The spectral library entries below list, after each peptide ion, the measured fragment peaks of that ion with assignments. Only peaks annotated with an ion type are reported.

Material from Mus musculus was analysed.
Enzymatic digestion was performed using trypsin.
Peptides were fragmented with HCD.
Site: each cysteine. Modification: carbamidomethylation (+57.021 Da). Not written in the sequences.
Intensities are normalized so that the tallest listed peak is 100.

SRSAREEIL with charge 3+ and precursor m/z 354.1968
408.7015;100.0 "b7^2+"
132.1020;27.1 "y1"
344.1800;20.5 "b6^2+"
279.6590;11.3 "b5^2+"
227.1139;7.3 "b2-NH3"
102.0554;6.7 "immonium E"
670.3257;4.9 "b6-NH3"
541.2841;3.9 "b5-NH3"
465.2439;3.1 "b8^2+"
244.1405;2.5 "b2"
402.2097;2.4 "b4"
399.6960;2.2 "b7-H2O^2+"
335.6657;1.9 "b6-NH3^2+"
799.3693;1.8 "b7-NH3"
271.1458;1.6 "b5-NH3^2+"
315.1778;1.3 "int RSA"
400.1913;1.2 "b7-NH3^2+"
112.0873;1.2 "immonium R-NH3"
816.3956;1.1 "b7"
331.1718;1.1 "b3"
Confidence: firm

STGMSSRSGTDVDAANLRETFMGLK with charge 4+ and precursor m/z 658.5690
147.1128;100.0 "y1"
129.1023;81.1 "y1-H2O"
130.0864;80.1 "y1-NH3"
161.0921;74.4 "a2"
143.0815;72.8 "int AA"
815.0609;71.4 "y23^3+"
120.0810;47.6 "immonium F"
228.0979;45.4 "b3-H2O"
189.0870;40.3 "b2"
675.8627;39.9 "y12^2+"
171.0765;39.7 "b2-H2O"
752.3731;30.5 "y21^3+"
104.0532;29.2 "immonium M"
317.2181;23.3 "y3"
1092.4940;19.2 "b21^2+"
246.1085;19.0 "b3"
260.1967;17.2 "y2"
733.3754;17.1 "y13^2+"
796.0547;13.5 "y22^3+"
782.9108;12.9 "y14^2+"
159.0763;9.3 "int TG"
640.3464;8.2 "y11^2+"
448.2587;7.9 "y4"
102.0552;7.7 "immonium E"
115.0870;7.4 "int AA-CO"
Confidence: firm